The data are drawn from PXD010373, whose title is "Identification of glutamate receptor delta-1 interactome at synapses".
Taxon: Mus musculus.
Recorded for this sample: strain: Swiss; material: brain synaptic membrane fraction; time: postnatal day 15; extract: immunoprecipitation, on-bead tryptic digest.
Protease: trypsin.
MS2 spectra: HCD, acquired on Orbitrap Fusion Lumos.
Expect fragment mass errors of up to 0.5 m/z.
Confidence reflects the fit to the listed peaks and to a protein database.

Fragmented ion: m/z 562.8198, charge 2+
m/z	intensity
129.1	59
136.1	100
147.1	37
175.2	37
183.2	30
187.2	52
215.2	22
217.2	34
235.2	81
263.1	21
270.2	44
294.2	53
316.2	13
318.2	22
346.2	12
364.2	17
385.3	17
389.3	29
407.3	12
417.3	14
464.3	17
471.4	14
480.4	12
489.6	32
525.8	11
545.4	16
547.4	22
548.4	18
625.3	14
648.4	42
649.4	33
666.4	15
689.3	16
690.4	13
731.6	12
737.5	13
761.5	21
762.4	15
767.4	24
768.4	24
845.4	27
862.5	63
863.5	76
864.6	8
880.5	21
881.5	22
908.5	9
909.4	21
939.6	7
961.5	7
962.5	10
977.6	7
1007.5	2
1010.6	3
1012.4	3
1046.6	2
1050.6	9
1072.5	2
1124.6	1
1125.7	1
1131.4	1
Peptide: YVTLTGTITR, firm
Modifications: none
Elemental formula: C50H85N13O16
Calculated monoisotopic mass: 1123.6237 Da
Explained intensity: 25%
Organism: Mus musculus
Neutral mass: 1123.625 Da
Stretches of unproven order: G6-T7, I8-T9
Interpreted peaks: 175.2 -> y1; 235.2 -> a2; 263.1 -> b2; 346.2 -> b3-H2O; 364.2 -> b3; 389.3 -> y3; 547.4 -> y5; 648.4 -> y6; 761.5 -> y7; 862.5 -> y8; 961.5 -> y9